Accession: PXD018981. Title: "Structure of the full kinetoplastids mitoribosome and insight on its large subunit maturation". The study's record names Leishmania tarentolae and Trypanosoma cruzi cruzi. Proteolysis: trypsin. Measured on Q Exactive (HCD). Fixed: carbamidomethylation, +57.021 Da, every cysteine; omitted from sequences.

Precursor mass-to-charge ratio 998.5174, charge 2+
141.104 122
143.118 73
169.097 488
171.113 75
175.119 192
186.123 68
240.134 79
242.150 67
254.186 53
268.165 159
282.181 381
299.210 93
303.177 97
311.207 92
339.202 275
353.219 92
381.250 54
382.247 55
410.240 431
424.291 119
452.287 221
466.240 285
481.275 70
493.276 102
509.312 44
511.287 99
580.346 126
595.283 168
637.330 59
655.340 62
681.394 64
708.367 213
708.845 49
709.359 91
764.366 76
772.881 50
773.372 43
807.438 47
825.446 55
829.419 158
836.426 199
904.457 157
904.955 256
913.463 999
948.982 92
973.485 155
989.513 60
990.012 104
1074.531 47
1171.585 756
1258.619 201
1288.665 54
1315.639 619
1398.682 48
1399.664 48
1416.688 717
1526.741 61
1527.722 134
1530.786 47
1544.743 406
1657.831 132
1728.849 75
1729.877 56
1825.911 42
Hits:
- VAPALQTGSPTHQLEYQR (confident)
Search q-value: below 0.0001
Precursor neutral mass: 1995.020 Da
Order taken from the database: none
Fragment ions: 913.46: y16++; 1171.59: y9; 1416.69: y12; 1315.64: y11; 169.10: internal AP; 410.24: internal PALQ; 1544.74: y13; 282.18: internal PAL; 466.24: y3; 339.20: b4; 904.96: y16-NH3++; 452.29: b5; 708.37: y5; 1258.62: y10; 836.43: y6; 175.12: y1; 595.28: y4; 268.17: b3; 829.42: y14++; 904.46: y16-H2O++; 973.49: y7; 1527.72: y13-NH3; 1657.83: y14; 580.35: b6; 424.29: a5; 990.01: parent-NH3++; 511.29: internal PALQT; 303.18: y2; 948.98: y17++; 311.21: a4; 353.22: internal APAL; 240.13: internal APA; 764.37: y13-NH3++; 171.11: b2; 143.12: a2; 242.15: internal LQ; 681.39: b7; 1526.74: y13-H2O; 989.51: parent-H2O++; 825.45: b9; 1288.67: b13; 772.88: y13++; 708.85: y12++; 1398.68: y12-H2O; 1399.66: y12-NH3; 1530.79: b15; 1074.53: y8; 807.44: b9-H2O; 1825.91: y16